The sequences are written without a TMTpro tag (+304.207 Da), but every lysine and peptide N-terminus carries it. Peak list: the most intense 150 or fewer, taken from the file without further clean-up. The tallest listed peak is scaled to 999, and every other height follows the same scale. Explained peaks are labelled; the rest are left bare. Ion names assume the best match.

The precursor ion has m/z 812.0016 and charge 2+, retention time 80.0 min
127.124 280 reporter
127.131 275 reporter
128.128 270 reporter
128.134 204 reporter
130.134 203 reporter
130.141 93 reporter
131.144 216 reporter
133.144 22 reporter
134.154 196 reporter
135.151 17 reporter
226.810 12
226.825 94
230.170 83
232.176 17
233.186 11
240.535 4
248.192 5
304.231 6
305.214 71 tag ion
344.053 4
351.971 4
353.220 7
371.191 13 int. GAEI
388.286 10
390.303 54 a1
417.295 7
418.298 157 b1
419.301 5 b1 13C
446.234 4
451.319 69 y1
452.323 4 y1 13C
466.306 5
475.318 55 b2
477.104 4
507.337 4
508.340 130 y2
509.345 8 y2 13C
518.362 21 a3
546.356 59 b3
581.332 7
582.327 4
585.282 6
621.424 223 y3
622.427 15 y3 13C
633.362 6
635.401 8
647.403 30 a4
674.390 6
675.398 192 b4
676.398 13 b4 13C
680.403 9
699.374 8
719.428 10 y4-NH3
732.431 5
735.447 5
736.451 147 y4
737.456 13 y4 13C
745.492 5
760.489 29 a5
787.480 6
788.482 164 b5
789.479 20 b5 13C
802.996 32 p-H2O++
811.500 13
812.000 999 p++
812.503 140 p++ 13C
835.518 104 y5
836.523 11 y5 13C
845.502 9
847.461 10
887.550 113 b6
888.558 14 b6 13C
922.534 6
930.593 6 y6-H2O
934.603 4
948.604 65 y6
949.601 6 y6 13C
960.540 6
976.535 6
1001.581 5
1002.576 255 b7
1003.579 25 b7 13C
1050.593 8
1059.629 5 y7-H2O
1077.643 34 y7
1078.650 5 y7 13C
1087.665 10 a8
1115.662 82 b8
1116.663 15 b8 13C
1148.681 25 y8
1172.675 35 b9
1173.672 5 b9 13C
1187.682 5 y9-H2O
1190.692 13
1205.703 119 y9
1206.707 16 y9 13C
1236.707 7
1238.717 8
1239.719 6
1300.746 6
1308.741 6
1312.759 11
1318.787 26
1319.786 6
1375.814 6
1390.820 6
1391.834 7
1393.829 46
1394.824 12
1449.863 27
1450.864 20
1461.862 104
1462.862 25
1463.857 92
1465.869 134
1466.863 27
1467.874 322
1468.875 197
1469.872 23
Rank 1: LGAEIVDLGK 99%
Elemental formula: C61[13C]14H129N13[15N]4O21
Calculated monoisotopic mass: 1621.9900 Da
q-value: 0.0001
Order not shown by the fragments: none

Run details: Protein cleavage by trypsin. The mass spectrometer was Orbitrap Fusion Lumos.